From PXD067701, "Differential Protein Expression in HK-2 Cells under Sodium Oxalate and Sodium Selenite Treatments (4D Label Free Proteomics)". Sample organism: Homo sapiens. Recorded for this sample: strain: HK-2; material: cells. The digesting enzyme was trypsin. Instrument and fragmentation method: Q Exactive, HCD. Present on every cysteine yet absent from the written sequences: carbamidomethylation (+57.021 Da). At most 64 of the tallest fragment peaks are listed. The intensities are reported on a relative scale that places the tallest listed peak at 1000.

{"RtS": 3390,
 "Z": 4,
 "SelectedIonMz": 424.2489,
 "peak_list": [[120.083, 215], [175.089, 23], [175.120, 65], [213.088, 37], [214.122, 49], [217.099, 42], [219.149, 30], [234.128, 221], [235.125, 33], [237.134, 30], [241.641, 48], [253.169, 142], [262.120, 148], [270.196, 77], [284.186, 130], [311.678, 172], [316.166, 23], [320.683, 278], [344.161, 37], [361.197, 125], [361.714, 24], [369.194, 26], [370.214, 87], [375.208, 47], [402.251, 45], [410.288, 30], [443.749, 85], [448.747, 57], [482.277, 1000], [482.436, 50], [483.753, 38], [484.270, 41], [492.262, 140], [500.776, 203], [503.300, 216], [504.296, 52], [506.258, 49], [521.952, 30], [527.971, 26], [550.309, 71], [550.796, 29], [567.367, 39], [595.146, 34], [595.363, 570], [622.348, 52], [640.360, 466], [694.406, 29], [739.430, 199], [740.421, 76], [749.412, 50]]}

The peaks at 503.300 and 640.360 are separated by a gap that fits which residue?
Peak-to-peak difference 137.060; matches histidine (H), residue mass 137.059.

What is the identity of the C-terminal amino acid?
Arginine [R].

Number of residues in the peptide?
Residue count: 14.

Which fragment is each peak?
120.083 (immonium F), 175.120 (y1), 213.088 (int(PD)), 214.122 (y5(3+)), 234.128 (int(NF-CO)), 241.641 (b4(2+)), 253.169 (b2-NH3), 262.120 (int(NF)), 270.196 (b2), 311.678 (y5-H2O(2+)), 320.683 (y5(2+)), 369.194 (int(RPD)), 370.214 (y6(2+)), 402.251 (y3), 443.749 (y7(2+)), 482.277 (b4), 492.262 (y8-NH3(2+)), 500.776 (y8(2+)), 503.300 (y4), 550.309 (y9(2+)), 567.367 (a5), 595.363 (b5), 622.348 (y5-H2O), 640.360 (y5), 739.430 (y6)

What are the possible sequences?
IRPDIVNFVHTNLR (0.99)

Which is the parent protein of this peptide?
Large ribosomal subunit protein uL4 (RPL4, P36578), residues 32 to 45.